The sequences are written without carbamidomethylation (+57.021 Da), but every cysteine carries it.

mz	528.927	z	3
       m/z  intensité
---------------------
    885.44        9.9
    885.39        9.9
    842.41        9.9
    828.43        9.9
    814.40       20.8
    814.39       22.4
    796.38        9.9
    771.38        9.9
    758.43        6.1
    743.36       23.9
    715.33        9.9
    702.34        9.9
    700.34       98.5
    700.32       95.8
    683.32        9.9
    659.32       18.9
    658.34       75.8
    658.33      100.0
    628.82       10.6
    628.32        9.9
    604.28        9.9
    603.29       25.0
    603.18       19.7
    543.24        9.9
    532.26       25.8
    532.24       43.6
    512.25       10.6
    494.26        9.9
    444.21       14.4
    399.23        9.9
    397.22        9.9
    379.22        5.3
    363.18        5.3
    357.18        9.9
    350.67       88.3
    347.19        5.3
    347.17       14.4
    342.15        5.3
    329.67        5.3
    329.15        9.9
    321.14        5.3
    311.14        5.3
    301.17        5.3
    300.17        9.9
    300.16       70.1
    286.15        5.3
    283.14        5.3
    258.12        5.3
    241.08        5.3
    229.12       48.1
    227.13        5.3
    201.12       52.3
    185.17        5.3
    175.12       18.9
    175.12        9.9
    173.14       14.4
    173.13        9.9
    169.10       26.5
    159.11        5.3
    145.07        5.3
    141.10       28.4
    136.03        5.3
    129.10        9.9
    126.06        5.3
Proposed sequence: TVQEAVDAAPANAGDR
Reliability: 99%
Modified residues: none
Formula: C64H105N21O26
Calculated monoisotopic mass: 1583.7540 Da
Share of listed intensity explained: 44%
Measured neutral mass: 1583.759 Da
Order not fixed by the main ion series: T1-V2, Q3-V6, N12-A13, G14-D15
Peak labels: y1 175.12 | y3 347.17 | y5 532.24 | y6 603.29 | y7 700.34 | y7^2 350.67 | y8 771.38 | y9 842.41 | b2 201.12 | b6 628.32 | b7 743.36 | b8 814.39 | b9 885.44 | y3-H2O 329.15 | y5-NH3^2 258.12 | y7-NH3 683.32 | y7-NH3^2 342.15 | b5-NH3 512.25 | b8-H2O 796.38 | a2 173.13 | int. PAN 283.14 | int. EAV 300.16 | int. VQE 357.18

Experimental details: Organism: Vitis vinifera. Enzyme: trypsin. Data were collected on TripleTOF 6600.